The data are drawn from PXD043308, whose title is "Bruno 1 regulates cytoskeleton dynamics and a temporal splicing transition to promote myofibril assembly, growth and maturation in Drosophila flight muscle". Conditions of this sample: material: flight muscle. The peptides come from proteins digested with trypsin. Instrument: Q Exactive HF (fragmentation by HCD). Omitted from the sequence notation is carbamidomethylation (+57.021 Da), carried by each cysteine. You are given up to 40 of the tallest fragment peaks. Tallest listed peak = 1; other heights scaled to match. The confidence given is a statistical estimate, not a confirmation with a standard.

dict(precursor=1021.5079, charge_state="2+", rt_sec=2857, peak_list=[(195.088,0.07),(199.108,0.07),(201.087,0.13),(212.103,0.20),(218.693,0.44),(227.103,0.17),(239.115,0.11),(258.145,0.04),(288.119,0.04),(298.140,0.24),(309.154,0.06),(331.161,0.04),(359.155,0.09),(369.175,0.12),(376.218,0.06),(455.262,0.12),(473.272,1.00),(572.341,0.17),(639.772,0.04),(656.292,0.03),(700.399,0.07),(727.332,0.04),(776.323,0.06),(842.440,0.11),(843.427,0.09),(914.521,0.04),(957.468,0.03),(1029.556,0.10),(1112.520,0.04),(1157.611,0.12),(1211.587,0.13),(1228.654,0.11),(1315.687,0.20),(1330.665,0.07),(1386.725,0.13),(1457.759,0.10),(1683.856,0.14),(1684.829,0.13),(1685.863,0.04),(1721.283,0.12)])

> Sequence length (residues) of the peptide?
20 residues in total.

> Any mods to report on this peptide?
No, there is none to report.

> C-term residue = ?
Lysine, i.e. K.

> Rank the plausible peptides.
ASAEPEAASAQDTLQVPTQK - almost certain, 99%

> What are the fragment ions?
y(4) 473.272, int. AEP 298.140, y(12) 1315.687, b(3)-H2O 212.103, int. EP 227.103, y(5) 572.341, y(16) 1683.856, int. AE 201.087, y(13) 1386.725, int. PEAA 369.175, y(4)-H2O 455.262, y(10) 1157.611, y(16) 2+ 842.440, y(11) 1228.654, y(14) 1457.759, y(9) 1029.556, b(4) 359.155, int. PT 199.108, y(6) 700.399, y(3) 376.218, int. SAE 288.119, y(8) 914.521, a(4) 331.161, b(8) 727.332, y(2)-NH3 258.145, b(7) 656.292

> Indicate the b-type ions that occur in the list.
b4, b7 and b8.

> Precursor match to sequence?
The error is +2.4 ppm relative to the theoretical m/z of 1021.5055.